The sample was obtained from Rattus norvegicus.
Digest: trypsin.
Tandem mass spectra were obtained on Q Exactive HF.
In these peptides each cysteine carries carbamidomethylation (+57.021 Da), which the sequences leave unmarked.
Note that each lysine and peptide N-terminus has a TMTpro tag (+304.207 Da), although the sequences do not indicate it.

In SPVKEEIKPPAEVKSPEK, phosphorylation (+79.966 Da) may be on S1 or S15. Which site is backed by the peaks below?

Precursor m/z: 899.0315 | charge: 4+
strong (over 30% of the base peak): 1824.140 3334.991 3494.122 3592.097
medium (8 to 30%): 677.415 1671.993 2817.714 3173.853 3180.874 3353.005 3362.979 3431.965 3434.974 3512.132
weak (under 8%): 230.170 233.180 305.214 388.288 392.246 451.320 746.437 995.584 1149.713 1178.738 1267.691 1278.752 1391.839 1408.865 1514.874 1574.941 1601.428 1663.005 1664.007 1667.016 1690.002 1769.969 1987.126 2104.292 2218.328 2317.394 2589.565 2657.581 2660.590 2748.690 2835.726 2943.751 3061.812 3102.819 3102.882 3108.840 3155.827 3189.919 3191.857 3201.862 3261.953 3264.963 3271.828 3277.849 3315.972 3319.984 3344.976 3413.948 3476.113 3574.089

Take b7 at 1391.839, y10 at 1769.969 and b8 at 1824.140: this evidence fits S15 and not S1. The modification sits at S15, so the peptide is SPVKEEIKPPAEVKS[Phospho]PEK.

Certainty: 99%
Interpreted peaks: 451.320 y1, 677.415 y3, 1769.969 y10, 3201.862 y17, 1601.428 y17^2, 392.246 b1, 1149.713 b5, 1278.752 b6, 1391.839 b7, 1824.140 b8, 2218.328 b12, 2317.394 b13, 746.437 y4-H3PO4, 1178.738 y5-H3PO4, 1574.941 y9-H3PO4, 1671.993 y10-H3PO4, 2104.292 y11-H3PO4, 305.214 intact tag